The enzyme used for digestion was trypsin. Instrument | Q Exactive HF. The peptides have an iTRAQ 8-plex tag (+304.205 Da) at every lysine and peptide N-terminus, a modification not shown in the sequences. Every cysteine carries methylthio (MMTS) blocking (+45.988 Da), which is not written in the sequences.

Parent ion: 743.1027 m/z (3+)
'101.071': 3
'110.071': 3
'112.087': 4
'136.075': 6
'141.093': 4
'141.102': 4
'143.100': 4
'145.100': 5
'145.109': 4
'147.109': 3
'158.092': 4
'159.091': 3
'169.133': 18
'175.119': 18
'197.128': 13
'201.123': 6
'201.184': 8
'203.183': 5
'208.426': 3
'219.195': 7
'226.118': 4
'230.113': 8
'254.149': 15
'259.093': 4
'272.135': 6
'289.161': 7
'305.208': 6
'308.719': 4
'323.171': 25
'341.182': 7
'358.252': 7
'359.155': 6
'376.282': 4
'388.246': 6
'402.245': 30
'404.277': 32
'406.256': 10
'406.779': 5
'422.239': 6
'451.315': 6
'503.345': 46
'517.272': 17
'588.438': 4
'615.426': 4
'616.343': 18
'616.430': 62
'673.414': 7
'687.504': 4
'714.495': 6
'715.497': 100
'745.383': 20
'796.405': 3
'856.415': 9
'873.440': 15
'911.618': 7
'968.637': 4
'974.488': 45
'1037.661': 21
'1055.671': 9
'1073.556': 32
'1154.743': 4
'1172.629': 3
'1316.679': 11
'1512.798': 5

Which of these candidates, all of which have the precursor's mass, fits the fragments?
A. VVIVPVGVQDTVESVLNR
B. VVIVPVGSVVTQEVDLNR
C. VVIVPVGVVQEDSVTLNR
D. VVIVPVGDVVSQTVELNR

B, VVIVPVGSVVTQEVDLNR.

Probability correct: 0.99
Fragment matches:
immonium Q: 101.07
immonium R-NH3: 112.09
y1-NH3: 158.09
internal VP-CO: 169.13
y1: 175.12
internal VP: 197.13
internal VT: 201.12
internal TQ: 230.11
internal PVG: 254.15
y2-NH3: 272.14
y2: 289.16
internal PVGS: 341.18
internal TQE: 359.16
a1: 376.28
y3: 402.25
b1: 404.28
b2: 503.35
y4: 517.27
a3: 588.44
y5: 616.34
b3: 616.43
a4: 687.50
b4: 715.50
y6: 745.38
y7-NH3: 856.42
y7: 873.44
b6: 911.62
b7: 968.64
y8: 974.49
b8-H2O: 1037.66
b8: 1055.67
y9: 1073.56
b9: 1154.74
y10: 1172.63
y12: 1316.68
y14: 1512.80